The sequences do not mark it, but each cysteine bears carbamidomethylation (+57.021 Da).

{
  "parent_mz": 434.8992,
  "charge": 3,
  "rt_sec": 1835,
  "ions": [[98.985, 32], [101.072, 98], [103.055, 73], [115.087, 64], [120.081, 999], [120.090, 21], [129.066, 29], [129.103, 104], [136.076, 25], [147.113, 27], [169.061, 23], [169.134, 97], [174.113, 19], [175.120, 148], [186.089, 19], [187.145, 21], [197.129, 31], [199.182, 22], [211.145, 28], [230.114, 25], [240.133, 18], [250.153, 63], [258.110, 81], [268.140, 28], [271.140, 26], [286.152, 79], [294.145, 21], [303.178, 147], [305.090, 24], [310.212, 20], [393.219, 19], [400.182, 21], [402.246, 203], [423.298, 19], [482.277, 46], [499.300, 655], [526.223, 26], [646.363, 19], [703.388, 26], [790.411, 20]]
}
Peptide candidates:
1. AAQELSGFPVQR	99%
PTMs: none | Chemical formula: C57H91N17O18 | Precursor error: +2.3 ppm | Explained intensity: 82% | Bond coverage: 9 of 11 | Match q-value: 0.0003 | Protein match: L-lactate dehydrogenase (SMACR_01412, A0A8S8ZVU1) | Position in protein: 138-149 | Precursor neutral mass: 1301.676 Da | Order not shown by the fragments: A1-Q3
Explained peaks: y1+ +R = 175.120, y2+ +Q = 303.178, y3+ +V = 402.246, y4+ +P = 499.300, y4++ = 250.153, y5+ +F = 646.363, y6+ +G = 703.388, y7+ +S = 790.411, b3+ +AAQ = 271.140, b4+ +E = 400.182, y2-NH3+ = 286.152, y4-NH3+ = 482.277, a2+ = 115.087, int(PV-CO) = 169.134, int(PV) = 197.129, int(QE-CO) = 230.114, int(QE) = 258.110, imm. Q = 101.072, imm. F = 120.081

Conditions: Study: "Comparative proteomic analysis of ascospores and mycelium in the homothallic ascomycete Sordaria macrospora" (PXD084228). organism=Sordaria macrospora. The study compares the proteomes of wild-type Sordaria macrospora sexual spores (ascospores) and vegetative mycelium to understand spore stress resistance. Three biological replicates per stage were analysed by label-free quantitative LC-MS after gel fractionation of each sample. Experimental condition: genotype: wild type; medium: SWG medium. The digesting enzyme was trypsin. Measured on Q Exactive HF (HCD).